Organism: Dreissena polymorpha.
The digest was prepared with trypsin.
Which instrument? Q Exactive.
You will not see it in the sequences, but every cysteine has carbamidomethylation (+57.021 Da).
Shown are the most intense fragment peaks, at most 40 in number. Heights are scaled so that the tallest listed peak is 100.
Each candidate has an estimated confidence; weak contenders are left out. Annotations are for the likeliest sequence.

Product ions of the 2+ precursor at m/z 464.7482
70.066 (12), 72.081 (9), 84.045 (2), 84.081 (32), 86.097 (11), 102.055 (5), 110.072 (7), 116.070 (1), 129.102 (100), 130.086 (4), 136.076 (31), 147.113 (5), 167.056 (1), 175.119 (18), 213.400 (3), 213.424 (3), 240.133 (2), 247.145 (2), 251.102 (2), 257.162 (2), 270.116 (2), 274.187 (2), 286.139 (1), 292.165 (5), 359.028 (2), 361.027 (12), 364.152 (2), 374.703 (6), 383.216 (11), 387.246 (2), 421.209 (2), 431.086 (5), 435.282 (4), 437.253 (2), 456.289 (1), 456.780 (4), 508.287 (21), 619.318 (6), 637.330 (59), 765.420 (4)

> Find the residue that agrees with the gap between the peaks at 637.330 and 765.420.
They sit 128.090 apart, and that matches lysine (K) (residue mass 128.095).

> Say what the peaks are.
72.081 is immonium V; 84.045 is immonium E-H2O; 84.081 is immonium K-NH3; 102.055 is immonium E; 136.076 is immonium Y; 175.119 is y1; 257.162 is y2-NH3; 274.187 is y2; 292.165 is b2; 364.152 is internal EAY; 374.703 is y6-NH3²⁺; 383.216 is y6²⁺; 421.209 is b3; 437.253 is y3; 508.287 is y4; 619.318 is y5-H2O; 637.330 is y5; 765.420 is y6

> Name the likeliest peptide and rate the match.
YKEAYVR (99%)

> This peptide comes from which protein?
Chorein N-terminal domain-containing protein (DPMN_029313, A0A9D4LYH3), residues 304 to 310; the same sequence is also encoded elsewhere (other genes: 3).

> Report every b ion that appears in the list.
b2 and b3.